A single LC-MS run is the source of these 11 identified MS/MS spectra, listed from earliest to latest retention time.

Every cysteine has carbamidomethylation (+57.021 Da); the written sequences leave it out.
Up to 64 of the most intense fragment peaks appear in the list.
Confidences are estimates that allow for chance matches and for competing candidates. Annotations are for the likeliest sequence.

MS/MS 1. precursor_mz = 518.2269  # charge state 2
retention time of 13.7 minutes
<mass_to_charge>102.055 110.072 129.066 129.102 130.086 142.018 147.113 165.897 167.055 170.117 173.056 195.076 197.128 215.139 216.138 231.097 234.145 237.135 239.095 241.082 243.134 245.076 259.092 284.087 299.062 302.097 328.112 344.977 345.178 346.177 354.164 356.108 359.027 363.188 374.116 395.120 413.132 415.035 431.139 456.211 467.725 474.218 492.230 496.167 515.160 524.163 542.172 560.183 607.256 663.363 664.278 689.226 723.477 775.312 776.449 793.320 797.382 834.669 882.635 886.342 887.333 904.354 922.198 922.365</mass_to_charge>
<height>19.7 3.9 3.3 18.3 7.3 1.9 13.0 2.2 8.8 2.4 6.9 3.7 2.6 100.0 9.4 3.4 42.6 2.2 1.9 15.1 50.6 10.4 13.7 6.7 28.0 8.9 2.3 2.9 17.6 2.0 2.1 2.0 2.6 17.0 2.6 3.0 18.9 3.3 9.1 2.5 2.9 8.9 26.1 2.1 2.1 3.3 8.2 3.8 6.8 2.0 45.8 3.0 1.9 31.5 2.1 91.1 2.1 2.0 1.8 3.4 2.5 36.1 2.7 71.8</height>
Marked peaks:
147.113 y1 +K
234.145 y2 +S
363.188 y3 +E
492.230 y4 +E
607.256 y5 +D
664.278 y6 +G
793.320 y7 +E
922.365 y8 +E
243.134 b2 +IE
129.102 y1-H2O
130.086 y1-NH3
345.178 y3-H2O
474.218 y4-H2O
775.312 y7-H2O
904.354 y8-H2O
354.164 b3-H2O
215.139 a2
173.056 int(GD)
231.097 int(EE-CO)
241.082 int(EE-H2O)
245.076 int(DE)
259.092 int(EE)
284.087 int(EGD-H2O)
302.097 int(EGD)
356.108 int(DEE-H2O)
374.116 int(DEE)
431.139 int(EEGD)
102.055 imm E
Possible identities:
1. IEEGDEESK (0.99)
Formula: C41H66N10O21; Bonds covered: 8 of 8

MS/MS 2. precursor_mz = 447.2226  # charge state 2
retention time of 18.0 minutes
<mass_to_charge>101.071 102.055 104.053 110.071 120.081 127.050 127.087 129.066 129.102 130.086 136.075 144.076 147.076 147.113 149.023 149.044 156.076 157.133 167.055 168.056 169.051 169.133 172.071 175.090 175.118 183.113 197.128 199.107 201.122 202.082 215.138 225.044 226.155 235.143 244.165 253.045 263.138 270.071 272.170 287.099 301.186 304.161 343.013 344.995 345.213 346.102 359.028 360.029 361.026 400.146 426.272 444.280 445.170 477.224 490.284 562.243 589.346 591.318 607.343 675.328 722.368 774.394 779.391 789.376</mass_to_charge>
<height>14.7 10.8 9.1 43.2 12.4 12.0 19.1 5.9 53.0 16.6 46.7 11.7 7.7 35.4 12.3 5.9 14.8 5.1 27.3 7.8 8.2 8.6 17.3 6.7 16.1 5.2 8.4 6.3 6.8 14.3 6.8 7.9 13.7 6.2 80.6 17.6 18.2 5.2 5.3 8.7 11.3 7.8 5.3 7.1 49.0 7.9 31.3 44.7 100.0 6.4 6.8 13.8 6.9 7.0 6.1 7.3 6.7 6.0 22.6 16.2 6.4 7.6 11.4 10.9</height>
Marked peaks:
147.113 y1 +K
244.165 y2 +P
345.213 y3 +T
444.280 y4 +V
607.343 y5 +Y
722.368 y6 +D
779.391 y7 +G
172.071 b2 +NG
287.099 b3 +D
129.102 y1-H2O
130.086 y1-NH3
226.155 y2-H2O
426.272 y4-H2O
270.071 b3-NH3
144.076 a2
136.075 imm Y
Possible identities:
1. NGDYVTPK (0.99)
Formula: C39H60N10O14; Bonds covered: 7 of 7

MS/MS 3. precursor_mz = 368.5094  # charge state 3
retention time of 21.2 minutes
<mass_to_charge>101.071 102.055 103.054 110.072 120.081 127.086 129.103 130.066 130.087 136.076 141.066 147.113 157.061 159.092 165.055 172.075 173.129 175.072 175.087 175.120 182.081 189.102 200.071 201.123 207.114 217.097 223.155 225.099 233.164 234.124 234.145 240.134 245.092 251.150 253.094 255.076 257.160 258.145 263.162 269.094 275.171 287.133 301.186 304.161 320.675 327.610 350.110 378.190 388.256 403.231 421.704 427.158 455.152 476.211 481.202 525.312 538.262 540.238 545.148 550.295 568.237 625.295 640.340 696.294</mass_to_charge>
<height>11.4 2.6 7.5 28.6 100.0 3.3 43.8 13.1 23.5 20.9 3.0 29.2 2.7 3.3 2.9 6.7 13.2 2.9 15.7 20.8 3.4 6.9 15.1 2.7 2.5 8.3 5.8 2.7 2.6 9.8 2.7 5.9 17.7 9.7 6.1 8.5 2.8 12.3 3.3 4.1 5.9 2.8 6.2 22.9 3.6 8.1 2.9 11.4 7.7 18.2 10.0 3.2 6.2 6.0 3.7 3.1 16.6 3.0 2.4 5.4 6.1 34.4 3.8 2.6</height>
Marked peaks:
147.113 y1 +K
275.171 y2 +Q
388.256 y3 +L
525.312 y4 +H
263.162 y4(2+)
640.340 y5 +D
320.675 y5(2+)
378.190 y6(2+) +D
421.704 y7(2+) +S
129.103 y1-H2O
130.087 y1-NH3
257.160 y2-H2O
258.145 y2-NH3
245.092 b2-NH3
234.124 a2
455.152 int(SDDH)
481.202 int(DDHL)
101.071 imm Q
110.072 imm H
120.081 imm F
Possible identities:
1. NFSDDHLQK (0.99)
Formula: C47H70N14O17; Bonds covered: 7 of 8

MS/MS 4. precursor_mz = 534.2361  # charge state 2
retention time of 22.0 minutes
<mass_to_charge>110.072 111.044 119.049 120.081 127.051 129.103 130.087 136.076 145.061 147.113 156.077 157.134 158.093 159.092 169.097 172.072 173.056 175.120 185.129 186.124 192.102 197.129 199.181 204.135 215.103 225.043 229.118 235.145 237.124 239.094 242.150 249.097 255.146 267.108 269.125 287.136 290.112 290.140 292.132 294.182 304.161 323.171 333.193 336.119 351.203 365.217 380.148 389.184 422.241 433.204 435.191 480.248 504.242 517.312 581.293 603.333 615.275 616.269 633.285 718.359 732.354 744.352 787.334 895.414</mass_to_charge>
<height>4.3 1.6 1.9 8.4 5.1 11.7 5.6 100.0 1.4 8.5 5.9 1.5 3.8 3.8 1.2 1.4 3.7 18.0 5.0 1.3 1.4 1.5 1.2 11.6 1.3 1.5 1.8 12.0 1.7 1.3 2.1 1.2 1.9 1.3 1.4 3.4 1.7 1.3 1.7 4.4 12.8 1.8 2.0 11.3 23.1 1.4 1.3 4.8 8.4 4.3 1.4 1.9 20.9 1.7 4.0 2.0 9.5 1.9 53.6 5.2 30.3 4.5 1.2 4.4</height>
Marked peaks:
175.120 y1 +R
304.161 y2 +E
433.204 y3 +E
504.242 y4 +A
633.285 y5 +E
732.354 y6 +V
895.414 y7 +Y
173.056 b2 +GD
336.119 b3 +Y
435.191 b4 +V
158.093 y1-NH3
287.136 y2-NH3
615.275 y5-H2O
145.061 a2
229.118 int(VE)
136.076 imm Y
Possible identities:
1. GDYVEAEER (0.99)
Formula: C44H66N12O19; Bonds covered: 7 of 8

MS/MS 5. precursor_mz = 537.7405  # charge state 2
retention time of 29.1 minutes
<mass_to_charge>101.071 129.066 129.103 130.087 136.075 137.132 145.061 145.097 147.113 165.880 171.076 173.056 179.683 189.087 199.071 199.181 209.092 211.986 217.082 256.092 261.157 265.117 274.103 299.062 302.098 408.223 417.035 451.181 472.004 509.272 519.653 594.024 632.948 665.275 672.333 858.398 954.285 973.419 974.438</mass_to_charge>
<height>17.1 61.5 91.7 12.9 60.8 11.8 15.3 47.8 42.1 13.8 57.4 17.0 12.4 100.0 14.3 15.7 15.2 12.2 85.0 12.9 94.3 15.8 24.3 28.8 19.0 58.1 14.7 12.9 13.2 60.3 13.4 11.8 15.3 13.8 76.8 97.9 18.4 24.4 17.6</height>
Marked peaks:
147.113 y1 +K
261.157 y2 +N
408.223 y3 +F
509.272 y4 +T
672.333 y5 +Y
858.398 y7 +GE
973.419 y8 +D
217.082 b2 +TD
274.103 b3 +G
129.103 y1-H2O
130.087 y1-NH3
199.071 b2-H2O
256.092 b3-H2O
189.087 a2
145.061 int(DG-CO)
173.056 int(DG)
265.117 int(YT)
302.098 int(DGE)
451.181 int(GEYT)
136.075 imm Y
Possible identities:
1. TDGEYTFNK (0.99)
Formula: C47H67N11O18; Bonds covered: 8 of 8

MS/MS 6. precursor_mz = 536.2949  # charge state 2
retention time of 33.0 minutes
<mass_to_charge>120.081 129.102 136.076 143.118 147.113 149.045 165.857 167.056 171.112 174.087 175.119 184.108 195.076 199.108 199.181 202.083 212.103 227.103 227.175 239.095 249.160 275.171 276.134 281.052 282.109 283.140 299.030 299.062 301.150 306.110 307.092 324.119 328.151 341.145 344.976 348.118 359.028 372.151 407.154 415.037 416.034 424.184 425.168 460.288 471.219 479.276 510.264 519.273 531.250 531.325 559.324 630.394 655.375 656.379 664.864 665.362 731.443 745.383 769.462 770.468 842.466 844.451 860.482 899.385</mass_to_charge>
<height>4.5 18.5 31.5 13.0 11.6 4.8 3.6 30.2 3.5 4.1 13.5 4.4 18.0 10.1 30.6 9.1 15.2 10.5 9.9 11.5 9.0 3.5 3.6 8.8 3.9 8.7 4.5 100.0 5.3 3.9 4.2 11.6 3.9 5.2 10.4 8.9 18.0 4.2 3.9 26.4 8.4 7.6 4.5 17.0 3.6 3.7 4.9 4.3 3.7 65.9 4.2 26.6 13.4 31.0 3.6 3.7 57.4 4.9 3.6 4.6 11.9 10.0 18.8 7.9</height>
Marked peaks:
175.119 y1 +R
460.288 y4 +TAI
531.325 y5 +A
630.394 y6 +V
731.443 y7 +T
860.482 y8 +E
479.276 y9(2+) +P
212.103 b2 +NP
341.145 b3 +E
842.466 y8-H2O
195.076 b2-NH3
324.119 b3-NH3
424.184 b4-H2O
425.168 b4-NH3
184.108 a2
328.151 int(PET)
Possible identities:
1. NPETVATAIR (0.99)
Formula: C45H78N14O16; Bonds covered: 7 of 9

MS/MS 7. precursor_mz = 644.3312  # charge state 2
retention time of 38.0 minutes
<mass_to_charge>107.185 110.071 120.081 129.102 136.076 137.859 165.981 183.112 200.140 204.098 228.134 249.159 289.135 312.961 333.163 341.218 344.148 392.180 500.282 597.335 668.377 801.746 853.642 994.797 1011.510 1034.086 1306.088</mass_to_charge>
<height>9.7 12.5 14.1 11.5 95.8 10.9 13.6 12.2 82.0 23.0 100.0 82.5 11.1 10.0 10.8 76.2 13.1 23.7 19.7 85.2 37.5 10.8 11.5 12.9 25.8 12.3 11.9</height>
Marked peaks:
500.282 y4
597.335 y5 +P
668.377 y6 +A
1011.510 y9 +DID
392.180 b3 +YID
129.102 y1-H2O
249.159 a2
136.076 imm Y
Possible identities:
1. YIDIDAPPQQK (0.99)
Formula: C58H90N14O19; Bonds covered: 5 of 10

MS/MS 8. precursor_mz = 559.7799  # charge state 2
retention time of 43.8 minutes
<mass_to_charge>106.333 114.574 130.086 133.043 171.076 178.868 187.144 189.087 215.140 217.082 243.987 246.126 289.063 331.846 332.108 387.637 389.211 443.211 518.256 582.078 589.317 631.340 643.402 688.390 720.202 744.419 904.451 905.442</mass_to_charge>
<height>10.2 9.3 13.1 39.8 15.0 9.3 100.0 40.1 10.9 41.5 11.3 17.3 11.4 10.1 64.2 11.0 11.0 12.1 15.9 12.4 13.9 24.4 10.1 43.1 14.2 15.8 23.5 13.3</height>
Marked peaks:
589.317 y5
688.390 y6 +V
217.082 b2 +TD
332.108 b3 +D
130.086 y1-NH3
189.087 a2
443.211 int(DVVE)
Possible identities:
1. TDDVVEEIAK (0.90)
Formula: C47H79N11O20; Bonds covered: 4 of 9

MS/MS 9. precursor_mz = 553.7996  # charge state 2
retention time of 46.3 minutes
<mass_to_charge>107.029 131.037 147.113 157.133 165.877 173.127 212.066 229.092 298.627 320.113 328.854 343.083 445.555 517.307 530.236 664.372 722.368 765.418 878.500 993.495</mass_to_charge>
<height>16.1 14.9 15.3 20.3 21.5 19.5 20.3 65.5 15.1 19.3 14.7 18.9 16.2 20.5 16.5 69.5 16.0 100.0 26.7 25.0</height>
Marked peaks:
517.307 y4
664.372 y5 +F
765.418 y6 +T
878.500 y7 +L
229.092 b2 +NN
212.066 b2-NH3
Possible identities:
1. NNLTFIQTR (0.99)
Formula: C48H79N15O15; Bonds covered: 4 of 8

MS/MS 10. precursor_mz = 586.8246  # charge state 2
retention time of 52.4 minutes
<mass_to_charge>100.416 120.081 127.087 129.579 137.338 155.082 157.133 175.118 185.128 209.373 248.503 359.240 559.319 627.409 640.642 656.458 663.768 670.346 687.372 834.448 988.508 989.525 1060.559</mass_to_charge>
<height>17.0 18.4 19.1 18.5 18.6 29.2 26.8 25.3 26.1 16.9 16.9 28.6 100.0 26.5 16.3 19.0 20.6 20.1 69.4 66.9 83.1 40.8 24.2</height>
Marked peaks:
175.118 y1 +R
359.240 y3 +AL
559.319 y5 +AE
687.372 y6 +Q
834.448 y7 +F
185.128 b2 +IA
670.346 y6-NH3
157.133 a2
127.087 int(GP-CO)
155.082 int(GP)
120.081 imm F
Possible identities:
1. IAGPFQAEALR (0.99)
Formula: C53H85N15O15; Bonds covered: 6 of 10

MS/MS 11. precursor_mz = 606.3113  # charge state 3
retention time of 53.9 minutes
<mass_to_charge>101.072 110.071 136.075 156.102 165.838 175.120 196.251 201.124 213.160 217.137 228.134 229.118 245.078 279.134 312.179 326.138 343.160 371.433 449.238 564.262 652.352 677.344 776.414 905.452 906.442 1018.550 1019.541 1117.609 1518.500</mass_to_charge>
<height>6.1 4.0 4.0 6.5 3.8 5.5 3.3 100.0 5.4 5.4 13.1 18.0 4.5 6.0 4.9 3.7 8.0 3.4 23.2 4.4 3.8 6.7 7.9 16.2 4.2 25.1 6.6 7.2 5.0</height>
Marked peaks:
175.120 y1 +R
312.179 y2 +H
449.238 y3 +H
564.262 y4 +D
677.344 y5 +I
776.414 y6 +V
905.452 y7 +E
1018.550 y8 +L
1117.609 y9 +V
229.118 b2 +DI
201.124 a2
213.160 int(VL)
228.134 int(VQ)
245.078 int(ED)
343.160 int(DVQ)
101.072 imm Q
110.071 imm H
Possible identities:
1. DIEDVQVLEVIDHHR (0.99)
Formula: C78H125N23O27; Bonds covered: 10 of 14

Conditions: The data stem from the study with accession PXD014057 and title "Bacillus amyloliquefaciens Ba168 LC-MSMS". The sample derives from Bacillus amyloliquefaciens. Sample details: strain: Ba168 (CGMCC 6462); material: culture supernatant proteins; medium: inorganic nitrogen medium (glucose, ammonium sulfate); time: 72 h; extract: ammonium sulfate precipitate, tryptic digest. Digestion enzyme: trypsin. The spectra were recorded on Q Exactive.